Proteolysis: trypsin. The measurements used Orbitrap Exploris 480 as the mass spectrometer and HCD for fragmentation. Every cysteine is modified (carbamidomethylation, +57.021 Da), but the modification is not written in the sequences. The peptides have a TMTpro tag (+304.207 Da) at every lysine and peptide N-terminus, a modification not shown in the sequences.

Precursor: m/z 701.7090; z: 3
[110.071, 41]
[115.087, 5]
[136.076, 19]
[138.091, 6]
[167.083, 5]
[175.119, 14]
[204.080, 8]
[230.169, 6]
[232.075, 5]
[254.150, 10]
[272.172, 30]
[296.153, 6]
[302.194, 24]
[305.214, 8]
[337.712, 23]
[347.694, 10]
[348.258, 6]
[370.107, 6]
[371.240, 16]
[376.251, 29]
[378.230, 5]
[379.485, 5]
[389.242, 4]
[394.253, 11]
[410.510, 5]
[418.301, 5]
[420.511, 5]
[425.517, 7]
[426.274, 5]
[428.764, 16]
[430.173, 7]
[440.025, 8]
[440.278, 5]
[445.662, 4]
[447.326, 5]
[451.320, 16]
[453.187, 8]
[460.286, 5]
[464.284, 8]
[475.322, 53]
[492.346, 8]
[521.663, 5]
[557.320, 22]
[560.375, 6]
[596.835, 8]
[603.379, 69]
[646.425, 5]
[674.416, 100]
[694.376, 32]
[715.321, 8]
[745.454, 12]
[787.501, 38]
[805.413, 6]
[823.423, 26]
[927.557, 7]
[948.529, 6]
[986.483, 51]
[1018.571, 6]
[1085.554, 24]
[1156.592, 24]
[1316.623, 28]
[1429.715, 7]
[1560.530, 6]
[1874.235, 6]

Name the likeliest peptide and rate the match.
AVQALCAVYEHWVPR
Chance of being right: 99%
Next best: none in contention

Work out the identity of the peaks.
- immonium H, 110.071
- immonium Y, 136.076
- y(1)+, 175.119
- internal-CA-CO, 204.080
- internal-CA, 232.075
- y(2)+, 272.172
- intact tag, 305.214
- y(5)++, 347.694
- a(1)+, 348.258
- y(3)+, 371.240
- b(1)+, 376.251
- internal-YEH, 430.173
- a(2)+, 447.326
- internal-EHW, 453.187
- b(2)+, 475.322
- y(4)+, 557.320
- b(3)+, 603.379
- a(4)+, 646.425
- b(4)+, 674.416
- y(5)+, 694.376
- b(5)+, 787.501
- y(6)-H2O+, 805.413
- y(6)+, 823.423
- y(7)+, 986.483
- b(7)+, 1018.571
- y(8)+, 1085.554
- y(9)+, 1156.592
- y(10)+, 1316.623
- y(11)+, 1429.715

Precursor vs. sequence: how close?
m/z calculated: 701.7091. Resulting error: -0.2 ppm.

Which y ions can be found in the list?
y1, y2, y3, y4, y5, y6, y7, y8, y9, y10 and y11.

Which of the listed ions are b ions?
b1, b2, b3, b4, b5 and b7.